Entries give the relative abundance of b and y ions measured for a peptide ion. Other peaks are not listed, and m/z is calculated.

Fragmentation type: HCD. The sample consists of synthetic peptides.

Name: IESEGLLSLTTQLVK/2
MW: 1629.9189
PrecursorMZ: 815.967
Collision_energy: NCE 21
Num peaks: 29
147.113 240 y1
243.134 330 b2
246.181 120 y2
330.166 110 b3
359.265 120 y3
459.209 130 b4
487.324 110 y4
516.230 130 b5
588.372 180 y5
629.314 430 b6
651.387 20 y12(2+)
689.419 410 y6
694.903 400 y13(2+)
742.398 400 b7
759.425 70 y14(2+)
802.503 350 y7
829.430 110 b8
889.535 999 y8
942.514 80 b9
1002.619 639 y9
1043.562 40 b10
1115.703 90 y10
1144.610 10 b11
1172.725 220 y11
1272.668 30 b12
1301.767 60 y12
1385.752 40 b13
1388.800 200 y13
1484.821 80 b14

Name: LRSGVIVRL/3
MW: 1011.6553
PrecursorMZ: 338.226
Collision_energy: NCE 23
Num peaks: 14
132.102 20 y1
194.139 20 y3(2+)
207.627 20 b4(2+)
250.681 170 y4(2+)
270.192 30 b2
288.203 110 y2
372.242 30 y7(2+)
387.271 999 y3
414.246 450 b4
441.288 10 b8(2+)
450.293 40 y8(2+)
500.355 649 y4
513.314 849 b5
626.398 50 b6

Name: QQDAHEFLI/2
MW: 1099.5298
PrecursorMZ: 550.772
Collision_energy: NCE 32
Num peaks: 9
132.102 999 y1
245.186 433 y2
257.124 50 b2
355.149 333 b6(2+)
428.683 233 b7(2+)
485.225 133 b8(2+)
580.247 117 b5
709.290 266 b6
856.358 233 b7